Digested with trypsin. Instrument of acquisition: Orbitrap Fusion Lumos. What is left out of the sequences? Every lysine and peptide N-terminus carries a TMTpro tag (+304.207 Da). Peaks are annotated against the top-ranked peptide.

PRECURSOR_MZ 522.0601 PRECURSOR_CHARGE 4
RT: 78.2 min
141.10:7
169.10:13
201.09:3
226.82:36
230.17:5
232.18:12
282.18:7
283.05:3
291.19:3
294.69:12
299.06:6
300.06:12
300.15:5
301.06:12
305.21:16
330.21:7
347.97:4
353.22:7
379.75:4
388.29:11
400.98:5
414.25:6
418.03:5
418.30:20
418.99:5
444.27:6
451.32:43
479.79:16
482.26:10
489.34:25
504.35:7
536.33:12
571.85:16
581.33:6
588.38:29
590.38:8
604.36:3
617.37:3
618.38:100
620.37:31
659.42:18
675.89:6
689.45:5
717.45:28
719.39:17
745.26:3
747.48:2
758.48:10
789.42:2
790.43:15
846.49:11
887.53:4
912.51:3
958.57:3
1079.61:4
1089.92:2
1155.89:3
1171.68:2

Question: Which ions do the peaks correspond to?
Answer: 451.32 -> y1 +K; 588.38 -> y2 +H; 294.69 -> y2++; 659.42 -> y3 +A; 330.21 -> y3++; 758.48 -> y4 +V; 379.75 -> y4++; 887.53 -> y5 +E; 444.27 -> y5++; 479.79 -> y6++ +A; 536.33 -> y7++ +L; 571.85 -> y8++ +A; 620.37 -> y9++ +P; 418.30 -> b1 +L; 489.34 -> b2 +A; 618.38 -> b3 +E; 717.45 -> b4 +V; 846.49 -> b5 +E; 675.89 -> y10-H2O++; 590.38 -> a3; 689.45 -> a4; 141.10 -> int PA-CO; 169.10 -> int PA; 201.09 -> int AE; 282.18 -> int PAL; 300.15 -> int AEV; 353.22 -> int PALA; 482.26 -> int PALAE; 581.33 -> int PALAEV; 305.21 -> tag ion

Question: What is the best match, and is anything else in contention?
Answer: LAEVEPALAEVAHK
Confidence: very strong

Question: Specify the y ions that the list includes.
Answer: y1, y2, y3, y4, y5, y6, y7, y8 and y9.

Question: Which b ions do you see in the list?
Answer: b1, b2, b3, b4 and b5.

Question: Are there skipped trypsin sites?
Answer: There are none.

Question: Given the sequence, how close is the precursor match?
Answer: Calculation gives m/z 522.0604, hence an error of -0.7 ppm.